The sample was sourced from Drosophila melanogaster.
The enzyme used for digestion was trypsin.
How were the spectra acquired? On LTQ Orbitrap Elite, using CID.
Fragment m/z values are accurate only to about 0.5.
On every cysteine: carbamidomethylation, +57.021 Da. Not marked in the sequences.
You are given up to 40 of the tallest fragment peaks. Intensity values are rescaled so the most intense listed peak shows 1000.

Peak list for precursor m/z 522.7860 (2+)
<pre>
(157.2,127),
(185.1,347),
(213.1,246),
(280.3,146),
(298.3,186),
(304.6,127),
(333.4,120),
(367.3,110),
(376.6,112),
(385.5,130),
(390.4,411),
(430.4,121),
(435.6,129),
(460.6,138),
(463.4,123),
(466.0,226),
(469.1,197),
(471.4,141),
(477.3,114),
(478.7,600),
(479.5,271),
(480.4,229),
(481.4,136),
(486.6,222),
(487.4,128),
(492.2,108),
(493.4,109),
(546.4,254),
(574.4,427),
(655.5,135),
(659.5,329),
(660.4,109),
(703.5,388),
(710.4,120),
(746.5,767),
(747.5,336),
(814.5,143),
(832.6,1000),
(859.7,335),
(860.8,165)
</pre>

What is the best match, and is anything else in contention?
  LVEEALNTR (very strong)

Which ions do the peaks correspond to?
157.2	y(1)-18
185.1	a(2)
213.1	b(2)
390.4	y(3)
471.4	b(4)
574.4	y(5)
655.5	b(6)
703.5	y(6)
814.5	y(7)-18
832.6	y(7)

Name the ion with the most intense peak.
The peak at m/z 832.6 is assigned to y(7), which represents the last 7 residues (EEALNTR), charge 1+.

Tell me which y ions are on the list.
y3, y5, y6 and y7.

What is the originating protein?
Eukaryotic translation initiation factor 4G2, isoform A (eIF4G2, Q9VCH1), residues 1704 to 1712.

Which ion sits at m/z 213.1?
The ion observed at m/z 213.1 is b(2). It represents the first 2 residues (LV), charge 1+.